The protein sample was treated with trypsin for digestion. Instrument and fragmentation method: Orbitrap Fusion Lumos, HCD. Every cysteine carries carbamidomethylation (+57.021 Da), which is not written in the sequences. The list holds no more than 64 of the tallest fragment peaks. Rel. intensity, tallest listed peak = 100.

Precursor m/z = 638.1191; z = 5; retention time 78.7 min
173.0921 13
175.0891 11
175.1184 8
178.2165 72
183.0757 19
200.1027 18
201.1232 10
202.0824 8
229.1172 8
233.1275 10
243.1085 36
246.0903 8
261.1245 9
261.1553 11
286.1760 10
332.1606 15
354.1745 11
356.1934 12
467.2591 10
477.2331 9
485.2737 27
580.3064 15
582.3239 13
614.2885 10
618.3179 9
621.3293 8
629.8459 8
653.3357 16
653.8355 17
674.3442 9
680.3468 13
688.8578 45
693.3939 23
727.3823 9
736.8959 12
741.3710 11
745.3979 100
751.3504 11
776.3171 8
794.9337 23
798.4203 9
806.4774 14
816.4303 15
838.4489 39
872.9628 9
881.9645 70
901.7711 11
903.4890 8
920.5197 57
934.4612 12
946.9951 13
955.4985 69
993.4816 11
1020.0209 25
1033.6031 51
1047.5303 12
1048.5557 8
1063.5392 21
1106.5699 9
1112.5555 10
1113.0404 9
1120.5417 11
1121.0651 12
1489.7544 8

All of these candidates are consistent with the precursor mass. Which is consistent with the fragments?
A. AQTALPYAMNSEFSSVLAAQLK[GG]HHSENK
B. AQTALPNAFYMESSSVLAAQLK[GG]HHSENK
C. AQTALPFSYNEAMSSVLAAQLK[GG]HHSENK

A fits best. Series b and y, matched ions: 21 for A, 15 for B and 17 for C.

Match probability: 99%
Peak identities: {"173.0921": "internal TA", "183.0757": "b2-NH3", "200.1027": "b2", "202.0824": "internal NS", "233.1275": "internal PY-CO", "246.0903": "internal MN", "261.1245": "internal PY", "261.1553": "y2", "286.1760": "internal TAL", "332.1606": "internal PYA", "354.1745": "b4-H2O", "467.2591": "b5-H2O", "477.2331": "y4", "485.2737": "b5", "582.3239": "b6", "614.2885": "y5", "653.3357": "y10++", "653.8355": "y10++ 13C", "680.3468": "y17+++", "688.8578": "y11++", "727.3823": "b7-H2O", "736.8959": "y12-NH3++", "745.3979": "b7", "751.3504": "y6", "794.9337": "y13++", "798.4203": "b8-H2O", "816.4303": "b8", "838.4489": "y14++", "872.9628": "y15-H2O++", "881.9645": "y15++", "946.9951": "y16-NH3++", "955.4985": "y16++", "993.4816": "y7", "1020.0209": "y17++", "1063.5392": "y18++", "1106.5699": "y8", "1120.5417": "y19++"}